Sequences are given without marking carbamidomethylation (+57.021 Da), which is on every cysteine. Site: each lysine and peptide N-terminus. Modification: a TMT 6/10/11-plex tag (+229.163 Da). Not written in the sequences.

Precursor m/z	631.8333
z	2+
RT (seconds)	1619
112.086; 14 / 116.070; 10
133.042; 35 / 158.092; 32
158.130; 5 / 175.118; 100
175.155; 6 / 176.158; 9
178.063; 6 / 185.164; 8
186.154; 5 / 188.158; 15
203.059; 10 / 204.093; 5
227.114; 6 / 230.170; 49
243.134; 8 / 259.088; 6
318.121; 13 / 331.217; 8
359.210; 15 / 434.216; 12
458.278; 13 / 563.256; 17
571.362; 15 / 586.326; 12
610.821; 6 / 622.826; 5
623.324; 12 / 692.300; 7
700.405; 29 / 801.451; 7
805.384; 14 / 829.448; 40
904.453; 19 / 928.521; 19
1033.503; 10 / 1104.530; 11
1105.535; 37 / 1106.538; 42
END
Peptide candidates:
* EVLEEVCR | very high, 99%
Chemical formula: C50[13C]4H92N13[15N]O18S
Precursor error: -1.5 ppm
Bonds covered: 7 of 7
Observed mass: 1261.652 Da
Peak annotations: 112.086 is imm R-NH3; 133.042 is imm C(cam); 158.092 is y1-NH3; 175.118 is y1; 230.170 is whole tag; 243.134 is internal LE; 318.121 is y2-NH3; 331.217 is a1; 359.210 is b1; 434.216 is y3; 458.278 is b2; 563.256 is y4; 571.362 is b3; 622.826 is precursor-H2O^2+; 623.324 is precursor-NH3^2+; 692.300 is y5; 700.405 is b4; 801.451 is a5; 805.384 is y6; 829.448 is b5; 904.453 is y7; 928.521 is b6

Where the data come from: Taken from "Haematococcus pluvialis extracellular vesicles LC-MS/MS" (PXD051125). EVs isolated from culture medium; proteins extracted with an exosome protein kit, reduced with DTT, alkylated with iodoacetamide, trypsin digested, C18 desalted, TMT labelled, HPLC fractionated, LC-MS/MS, MaxQuant. Conditions of this sample: organism: Haematococcus pluvialis; material: extracellular vesicles from culture medium; treatment: high light (350 µmol/m2/s) and sodium acetate (45 mM) stress; extract: exosome protein extraction kit, tryptic peptides; method: TMT labelling, HPLC fractionation, LC-MS/MS. Peptides were generated by digestion with trypsin.